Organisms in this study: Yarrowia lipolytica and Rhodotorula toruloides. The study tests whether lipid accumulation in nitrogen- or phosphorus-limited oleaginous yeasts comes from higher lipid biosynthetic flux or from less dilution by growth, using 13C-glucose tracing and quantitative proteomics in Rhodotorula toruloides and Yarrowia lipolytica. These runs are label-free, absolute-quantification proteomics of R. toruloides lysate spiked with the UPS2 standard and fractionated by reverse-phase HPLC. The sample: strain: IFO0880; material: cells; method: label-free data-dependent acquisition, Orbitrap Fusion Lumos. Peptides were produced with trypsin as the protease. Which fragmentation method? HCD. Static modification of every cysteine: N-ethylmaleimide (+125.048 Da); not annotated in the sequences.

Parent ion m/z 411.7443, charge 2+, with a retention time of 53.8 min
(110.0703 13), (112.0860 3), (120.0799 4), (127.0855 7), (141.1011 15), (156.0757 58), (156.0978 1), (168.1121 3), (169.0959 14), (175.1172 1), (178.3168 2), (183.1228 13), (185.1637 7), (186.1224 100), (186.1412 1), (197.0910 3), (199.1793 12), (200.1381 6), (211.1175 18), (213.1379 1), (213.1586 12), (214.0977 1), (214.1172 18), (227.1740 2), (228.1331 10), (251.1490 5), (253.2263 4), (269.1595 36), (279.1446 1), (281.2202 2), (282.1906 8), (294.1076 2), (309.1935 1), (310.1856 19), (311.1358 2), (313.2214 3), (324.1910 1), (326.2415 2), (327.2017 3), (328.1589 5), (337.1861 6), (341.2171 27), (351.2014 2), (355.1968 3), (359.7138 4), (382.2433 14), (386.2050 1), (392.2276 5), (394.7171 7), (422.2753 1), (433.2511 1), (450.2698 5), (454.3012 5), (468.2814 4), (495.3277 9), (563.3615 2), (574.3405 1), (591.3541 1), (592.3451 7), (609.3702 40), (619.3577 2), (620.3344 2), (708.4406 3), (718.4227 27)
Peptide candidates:
1) NVNLLLH (very strong, 99%)
Modifications: none; Molecular formula: C37H63N11O10; Theoretical neutral mass: 821.4759 Da; Residues the ladder does not order: none
Fragment matches:
110.0703 → immonium H
156.0757 → y1
186.1224 → a2
197.0910 → b2-NH3
199.1793 → int. LL-CO
200.1381 → int. NL-CO
214.1172 → b2
227.1740 → int. LL
228.1331 → int. NL
251.1490 → y2-H2O
269.1595 → y2
311.1358 → b3-NH3
327.2017 → int. VNL
328.1589 → b3
341.2171 → int. NLL
382.2433 → y3
454.3012 → int. NLLL
495.3277 → y4
592.3451 → y5-NH3
609.3702 → y5
708.4406 → y6